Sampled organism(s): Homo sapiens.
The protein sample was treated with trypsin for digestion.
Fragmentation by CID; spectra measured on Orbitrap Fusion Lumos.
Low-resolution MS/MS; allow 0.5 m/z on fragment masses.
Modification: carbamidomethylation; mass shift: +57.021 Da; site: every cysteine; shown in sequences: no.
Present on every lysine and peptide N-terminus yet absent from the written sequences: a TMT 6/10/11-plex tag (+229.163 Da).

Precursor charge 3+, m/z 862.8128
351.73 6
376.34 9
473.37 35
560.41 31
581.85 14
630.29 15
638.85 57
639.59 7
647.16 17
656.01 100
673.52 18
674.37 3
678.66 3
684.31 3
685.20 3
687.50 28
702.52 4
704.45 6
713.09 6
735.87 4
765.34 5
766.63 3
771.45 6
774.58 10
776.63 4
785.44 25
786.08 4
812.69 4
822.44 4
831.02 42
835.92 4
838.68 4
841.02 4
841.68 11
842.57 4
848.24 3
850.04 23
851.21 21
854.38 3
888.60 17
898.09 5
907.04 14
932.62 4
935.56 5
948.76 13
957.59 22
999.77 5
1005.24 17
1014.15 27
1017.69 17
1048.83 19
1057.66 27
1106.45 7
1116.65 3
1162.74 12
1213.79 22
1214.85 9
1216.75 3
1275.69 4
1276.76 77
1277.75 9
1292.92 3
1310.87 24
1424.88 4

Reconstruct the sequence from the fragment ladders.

The precursor, m/z 862.8128 with charge state 3+, has neutral mass 2585.417 Da.

y series from the C-terminal end, starting value H2O + H+ (19.018):
y1 376.34: +357.32 = K(+229.16)
y2 473.37: +97.03 = P
y3 560.41: +87.04 = S
y4 673.52: +113.11 = L/I
y5 774.58: +101.06 = T
y6 888.60: +114.02 = N
y7 1017.69: +129.09 = E
y8 1116.65: +98.96 = V
y9 1213.79: +97.14 = P
y10 1310.87: +97.08 = P
y11 1424.88: +114.01 = N
Gap from the last y ion to MH+: 1161.54 = an unread stretch

b ladder from the N-terminus, baseline proton = 1.007:
b2 702.52: +701.51 = a mass that would fit D + K(+229.16), after taking off the terminal +229.16
b4 932.62: +230.10 = a mass that would fit D + D, or E + T, or M + V
b6 1162.74: +230.12 = a mass that would fit D + D, or E + T, or M + V
b7 1276.76: +114.02 = N

Partial sequence: [701.51][230.10][230.12]NPPVENTLSPK. L = Leu or Ile.

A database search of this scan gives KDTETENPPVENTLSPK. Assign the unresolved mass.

701.51 Da is [TMT6plex]-K[TMT6plex]D, whose residues add up to 701.448.
230.10 Da is TE, whose residues add up to 230.090.
230.12 Da is TE, whose residues add up to 230.090.
Its calculated mass is 2585.416 Da, and the precursor gives 2585.417.

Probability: 99%
Identified fragments: y1+ at 376.34, y2+ at 473.37, y3+ at 560.41, y4+ at 673.52, y5+ at 774.58, y6+ at 888.60, y7+ at 1017.69, y8+ at 1116.65, y9+ at 1213.79, y10+ at 1310.87, y10++ at 656.01, y11+ at 1424.88, y11++ at 713.09, b2+ at 702.52, b2++ at 351.73, b4+ at 932.62, b6+ at 1162.74, b6++ at 581.85, b7+ at 1276.76, b7++ at 638.85, b8++ at 687.50, b9++ at 735.87, b10++ at 785.44, b11++ at 850.04, b12++ at 907.04, b13++ at 957.59, b14++ at 1014.15, b15++ at 1057.66, b16++ at 1106.45, y10-H2O++ at 647.16, b10-H2O++ at 776.63, b11-H2O++ at 841.02, b12-H2O++ at 898.09, b13-H2O++ at 948.76, b14-H2O++ at 1005.24, b15-H2O++ at 1048.83, y4+ isotope at 674.37, y9+ isotope at 1214.85, b7+ isotope at 1277.75